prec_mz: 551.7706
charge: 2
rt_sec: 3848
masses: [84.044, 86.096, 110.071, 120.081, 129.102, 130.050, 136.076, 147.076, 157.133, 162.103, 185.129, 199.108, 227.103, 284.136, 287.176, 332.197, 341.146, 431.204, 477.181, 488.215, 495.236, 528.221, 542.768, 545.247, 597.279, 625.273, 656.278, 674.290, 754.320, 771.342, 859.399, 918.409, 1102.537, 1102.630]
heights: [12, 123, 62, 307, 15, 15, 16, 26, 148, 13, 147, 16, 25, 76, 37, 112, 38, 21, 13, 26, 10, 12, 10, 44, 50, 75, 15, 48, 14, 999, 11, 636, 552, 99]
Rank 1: ALFPENFHQ
Assignment confidence: 99%
Close rivals: -
Modified residues: none; Theoretical neutral mass: 1101.5243 Da; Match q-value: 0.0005; Protein's organism: Homo sapiens; Precursor neutral mass: 1101.527 Da; Order not fixed by the main ion series: A1-L2
Peak annotations: 771.342 = y6; 918.409 = y7; 1102.537 = precursor; 120.081 = immonium F; 157.133 = a2; 185.129 = b2; 86.096 = immonium L/I; 332.197 = b3; 284.136 = y2; 625.273 = internal PENFH; 110.071 = immonium H; 674.290 = y5; 545.247 = y4; 341.146 = internal PEN; 147.076 = y1; 488.215 = internal FPEN; 227.103 = internal PE; 431.204 = y3; 199.108 = internal PE-CO; 656.278 = y5-H2O; 130.050 = y1-NH3; 754.320 = y6-NH3; 84.044 = immonium E-H2O; 528.221 = y4-NH3; 542.768 = precursor-H2O++

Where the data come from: The analysed material came from Homo sapiens. Sample details: run type: fraction series; strain: SK-N-MC expressing HLA-A*02:01; material: cells; health: Ewing sarcoma; treatment: untreated; extract: HLA class I peptides (bb7.2 immunoprecipitation); fraction: 1. Peptides analyzed as is, no protease digest. The experiment used Orbitrap Fusion as its mass spectrometer.